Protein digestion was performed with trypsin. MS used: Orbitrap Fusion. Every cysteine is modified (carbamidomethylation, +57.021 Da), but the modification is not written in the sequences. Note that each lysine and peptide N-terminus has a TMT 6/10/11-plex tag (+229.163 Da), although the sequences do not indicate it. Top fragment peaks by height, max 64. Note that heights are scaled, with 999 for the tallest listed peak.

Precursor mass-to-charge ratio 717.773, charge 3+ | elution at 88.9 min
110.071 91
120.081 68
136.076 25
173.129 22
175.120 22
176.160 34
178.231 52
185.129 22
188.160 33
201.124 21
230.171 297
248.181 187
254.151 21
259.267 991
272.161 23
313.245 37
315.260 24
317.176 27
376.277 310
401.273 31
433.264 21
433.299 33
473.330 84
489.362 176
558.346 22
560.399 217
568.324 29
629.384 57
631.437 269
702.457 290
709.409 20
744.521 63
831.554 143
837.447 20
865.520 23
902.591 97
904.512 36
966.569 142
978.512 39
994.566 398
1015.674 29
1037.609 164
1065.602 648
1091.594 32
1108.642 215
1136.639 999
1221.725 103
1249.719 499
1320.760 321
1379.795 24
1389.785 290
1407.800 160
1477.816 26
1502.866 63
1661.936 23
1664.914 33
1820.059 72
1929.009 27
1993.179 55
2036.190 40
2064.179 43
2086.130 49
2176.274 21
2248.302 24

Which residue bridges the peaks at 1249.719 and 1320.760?
The interval measures 71.041 and matches alanine (A), residue mass 71.037.

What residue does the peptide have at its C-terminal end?
That is lysine (K).

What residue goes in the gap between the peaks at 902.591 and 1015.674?
The step is 113.083; leucine or isoleucine (L/I) has residue mass 113.084 and matches it.

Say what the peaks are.
376.28: y1
489.36: y2
560.40: y3
631.44: y4
744.52: y5
831.55: y6
902.59: y7
1015.67: y8
702.46: b2
865.52: b3
433.26: b3 2+
994.57: b4
1065.60: b5
1136.64: b6
1249.72: b7
1320.76: b8
1407.80: b9
1389.79: b9-H2O
1502.87: b10-H2O
966.57: a4
1037.61: a5
1108.64: a6
1221.73: a7
1379.80: a9
173.13: internal SL-CO
185.13: internal AL
201.12: internal SL
254.15: internal LAS-H2O
272.16: internal LAS
136.08: Imm-Y
230.17: whole tag

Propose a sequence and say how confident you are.
KDYEAALASLAALK (prob. 0.99)

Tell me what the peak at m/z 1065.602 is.
Assignment for m/z 1065.602: b5, i.e. the first 5 residues (KDYEA), charge 1+.

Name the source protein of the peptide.
Glycine--tRNA ligase beta subunit (glyS, P54381), residues 620 to 633.

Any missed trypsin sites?
1 missed: after K1.

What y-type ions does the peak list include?
y1, y2, y3, y4, y5, y6, y7 and y8.